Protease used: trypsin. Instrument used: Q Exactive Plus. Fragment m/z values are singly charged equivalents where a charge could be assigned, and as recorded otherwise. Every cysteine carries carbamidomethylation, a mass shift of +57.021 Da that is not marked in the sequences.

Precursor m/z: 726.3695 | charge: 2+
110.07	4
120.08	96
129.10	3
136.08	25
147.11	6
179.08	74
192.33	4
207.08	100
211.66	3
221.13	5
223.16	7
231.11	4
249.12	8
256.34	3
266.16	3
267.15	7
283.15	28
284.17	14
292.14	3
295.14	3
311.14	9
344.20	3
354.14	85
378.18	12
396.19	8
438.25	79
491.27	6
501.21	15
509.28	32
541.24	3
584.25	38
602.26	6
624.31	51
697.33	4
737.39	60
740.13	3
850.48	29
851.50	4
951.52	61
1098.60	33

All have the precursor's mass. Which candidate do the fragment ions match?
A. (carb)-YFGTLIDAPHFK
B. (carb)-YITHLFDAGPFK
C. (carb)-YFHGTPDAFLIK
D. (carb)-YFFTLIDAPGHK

(carb)-YFFTLIDAPGHK (D). b and y ions matched: 4 for A, 2 for B, 4 for C and 13 for D.

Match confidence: 90%
Assignments: 110.07 -> immonium H; 120.08 -> immonium F; 129.10 -> y1-H2O; 136.08 -> immonium Y; 147.11 -> y1; 179.08 -> a1; 207.08 -> b1; 221.13 -> FT-CO internal; 231.11 -> FT-H2O internal; 249.12 -> FT internal; 266.16 -> y2-H2O; 267.15 -> y2-NH3; 284.17 -> y2; 292.14 -> PGH internal; 295.14 -> FF internal; 354.14 -> b2; 378.18 -> FFT-H2O internal; 396.19 -> FFT internal; 438.25 -> y4; 501.21 -> b3; 509.28 -> y5; 584.25 -> b4-H2O; 602.26 -> b4; 624.31 -> y6; 697.33 -> b5-H2O; 737.39 -> y7; 850.48 -> y8; 951.52 -> y9; 1098.60 -> y10